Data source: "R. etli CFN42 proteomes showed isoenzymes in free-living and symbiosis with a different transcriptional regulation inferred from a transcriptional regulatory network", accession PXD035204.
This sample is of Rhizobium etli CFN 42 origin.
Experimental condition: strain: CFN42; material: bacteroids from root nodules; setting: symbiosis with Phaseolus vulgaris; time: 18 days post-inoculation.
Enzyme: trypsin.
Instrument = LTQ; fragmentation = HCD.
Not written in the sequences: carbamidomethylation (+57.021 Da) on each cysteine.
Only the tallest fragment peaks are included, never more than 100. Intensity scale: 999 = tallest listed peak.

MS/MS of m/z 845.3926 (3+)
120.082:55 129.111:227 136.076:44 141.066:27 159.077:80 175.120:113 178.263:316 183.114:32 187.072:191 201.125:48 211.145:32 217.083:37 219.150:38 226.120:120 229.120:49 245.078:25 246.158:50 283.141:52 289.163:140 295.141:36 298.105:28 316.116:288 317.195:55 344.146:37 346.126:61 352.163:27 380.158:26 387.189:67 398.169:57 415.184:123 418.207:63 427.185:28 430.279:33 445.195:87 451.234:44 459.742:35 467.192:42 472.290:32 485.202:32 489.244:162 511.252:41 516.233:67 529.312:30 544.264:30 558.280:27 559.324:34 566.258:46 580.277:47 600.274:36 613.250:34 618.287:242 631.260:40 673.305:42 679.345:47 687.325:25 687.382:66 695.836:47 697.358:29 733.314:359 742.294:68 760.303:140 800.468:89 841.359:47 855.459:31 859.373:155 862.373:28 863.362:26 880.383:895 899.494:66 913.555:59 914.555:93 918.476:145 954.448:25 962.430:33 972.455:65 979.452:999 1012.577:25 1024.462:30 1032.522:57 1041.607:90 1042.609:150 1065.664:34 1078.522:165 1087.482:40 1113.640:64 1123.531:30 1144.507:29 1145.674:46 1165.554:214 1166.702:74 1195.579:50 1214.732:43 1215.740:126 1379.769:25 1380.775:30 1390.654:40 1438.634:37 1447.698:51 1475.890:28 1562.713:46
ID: GEEVTDEVIDGPQSVVFDEAENR (99%)
Modified residues: none; Formula: C106H164N28O44; Calculated monoisotopic mass: 2533.1456 Da; Precursor error: +4.1 ppm; Intensity explained: 67%; Backbone bonds with an ion: 20 of 22; Source protein: Ornithine carbamoyltransferase (argF, Q2KCV0); Residues: 267-289; Taxon: Rhizobium etli; Neutral mass: 2533.156 Da; Order taken from the database: G1-E2, P12-Q13
Assignments: immonium F (120.08) | a2 (159.08) | y1 (175.12) | internal VT-H2O (183.11) | b2 (187.07) | internal VT (201.13) | internal TD (217.08) | internal PQ (226.12) | internal EV (229.12) | internal DE (245.08) | internal GPQ (283.14) | y2 (289.16) | b3-H2O (298.11) | b3 (316.12) | internal DEV (344.15) | internal TDE (346.13) | a4 (387.19) | internal DGPQ (398.17) | b4 (415.18) | y3 (418.21) | internal EVTD (445.20) | y4 (489.24) | b5 (516.23) | y5-H2O (600.27) | b6-H2O (613.25) | y5 (618.29) | b6 (631.26) | y12-NH3^2+ (687.33) | y12^2+ (695.84) | y6 (733.31) | b7-H2O (742.29) | b7 (760.30) | b8-H2O (841.36) | b8 (859.37) | y7-H2O (862.37) | y7-NH3 (863.36) | y7 (880.38) | b9-H2O (954.45) | y8-NH3 (962.43) | b9 (972.46) | y8 (979.45) | y9 (1078.52) | b10 (1087.48) | b11 (1144.51) | y10 (1165.55) | y12 (1390.65) | b14-H2O (1438.63) | y13 (1447.70) | y14 (1562.71)